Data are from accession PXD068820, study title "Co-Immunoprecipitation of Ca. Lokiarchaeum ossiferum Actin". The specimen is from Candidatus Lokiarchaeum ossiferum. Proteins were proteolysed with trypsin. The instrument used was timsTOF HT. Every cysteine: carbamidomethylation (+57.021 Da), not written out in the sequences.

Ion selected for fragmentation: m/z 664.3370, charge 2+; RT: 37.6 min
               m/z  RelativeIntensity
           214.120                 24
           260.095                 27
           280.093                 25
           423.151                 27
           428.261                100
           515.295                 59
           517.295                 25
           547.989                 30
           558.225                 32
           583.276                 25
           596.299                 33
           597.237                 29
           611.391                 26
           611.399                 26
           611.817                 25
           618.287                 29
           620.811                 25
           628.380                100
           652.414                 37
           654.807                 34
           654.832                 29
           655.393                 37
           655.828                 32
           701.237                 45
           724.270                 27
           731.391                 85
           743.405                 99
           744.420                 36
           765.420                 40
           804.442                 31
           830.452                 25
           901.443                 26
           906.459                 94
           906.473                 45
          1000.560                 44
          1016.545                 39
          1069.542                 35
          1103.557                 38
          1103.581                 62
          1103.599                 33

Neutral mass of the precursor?
Take the m/z, subtract 1.00728, multiply what remains by 2, and you get 1326.659 Da.

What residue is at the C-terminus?
Lysine, symbol K.

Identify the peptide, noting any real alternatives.
SHSWVLLDENK, probability 99%

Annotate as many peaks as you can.
731.391 = y6+ | 830.452 = y7+ | 1016.545 = y8+ | 1103.581 = y9+ | 620.811 = y10++ | 611.817 = y10-H2O++ | 655.828 = prec-NH3++

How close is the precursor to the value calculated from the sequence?
The error is +2.0 ppm relative to the theoretical m/z of 664.3357.

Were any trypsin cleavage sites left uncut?
The peptide contains none.

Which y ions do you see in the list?
y6, y7, y8, y9 and y10.

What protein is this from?
glycogen phosphorylase (NEF87_001504, A0ABY6HNY2), residues 339 to 349.